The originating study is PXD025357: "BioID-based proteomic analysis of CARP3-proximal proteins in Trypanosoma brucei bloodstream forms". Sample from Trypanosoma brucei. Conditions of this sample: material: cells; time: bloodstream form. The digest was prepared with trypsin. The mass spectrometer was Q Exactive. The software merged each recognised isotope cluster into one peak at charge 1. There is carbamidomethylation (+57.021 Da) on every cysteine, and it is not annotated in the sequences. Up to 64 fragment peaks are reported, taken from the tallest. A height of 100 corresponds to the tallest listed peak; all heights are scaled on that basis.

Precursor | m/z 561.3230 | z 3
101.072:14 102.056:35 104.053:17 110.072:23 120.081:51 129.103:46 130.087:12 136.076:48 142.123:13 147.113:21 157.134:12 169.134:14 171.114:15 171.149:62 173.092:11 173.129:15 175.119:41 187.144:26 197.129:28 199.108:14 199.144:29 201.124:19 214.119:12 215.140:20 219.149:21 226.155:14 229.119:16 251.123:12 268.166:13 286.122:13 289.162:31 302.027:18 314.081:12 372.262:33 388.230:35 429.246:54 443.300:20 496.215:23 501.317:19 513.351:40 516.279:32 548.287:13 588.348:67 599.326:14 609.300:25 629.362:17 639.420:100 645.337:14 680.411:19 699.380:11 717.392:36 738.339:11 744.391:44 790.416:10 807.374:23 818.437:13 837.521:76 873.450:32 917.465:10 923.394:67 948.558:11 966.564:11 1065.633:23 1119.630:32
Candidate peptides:
1. LTATMVVEPTPVAPKK (99%)
Modified residues: none
Molecular formula: C76H132N18O22S
Calculated mass: 1680.9484 Da
Matched intensity: 30%
Bond coverage: 8 of 15
Protein's organism: Trypanosoma brucei
Fragment annotation: E immonium (102.056); M immonium (104.053); y1-H2O (129.103); y1-NH3 (130.087); y1 (147.113); a2 (187.144); b2-H2O (197.129); b2 (215.140); b3-H2O (268.166); y3 (372.262); y4 (443.300); b6-H2O (599.326); y6 (639.420); y8 (837.521); y9-H2O (948.558); y9 (966.564); y10 (1065.633)